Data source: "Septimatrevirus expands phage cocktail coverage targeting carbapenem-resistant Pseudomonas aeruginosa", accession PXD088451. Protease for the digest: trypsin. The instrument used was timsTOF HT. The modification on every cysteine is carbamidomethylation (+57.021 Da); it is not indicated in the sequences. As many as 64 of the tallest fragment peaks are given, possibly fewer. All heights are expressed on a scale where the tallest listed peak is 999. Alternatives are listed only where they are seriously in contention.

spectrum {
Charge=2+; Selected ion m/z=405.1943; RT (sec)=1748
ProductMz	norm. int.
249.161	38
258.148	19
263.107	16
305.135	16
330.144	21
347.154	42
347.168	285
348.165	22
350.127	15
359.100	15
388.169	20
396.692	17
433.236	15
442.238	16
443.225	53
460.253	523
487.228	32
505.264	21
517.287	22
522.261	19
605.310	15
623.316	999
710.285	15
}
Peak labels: y3 (347.168) | y4 (460.253) | y5 (623.316) | y3-NH3 (330.144) | y4-H2O (442.238) | y4-NH3 (443.225) | y5-H2O (605.310)
Assignment: GEYLDGR (95%)
Mods: none | Theoretical neutral mass: 808.3715 Da | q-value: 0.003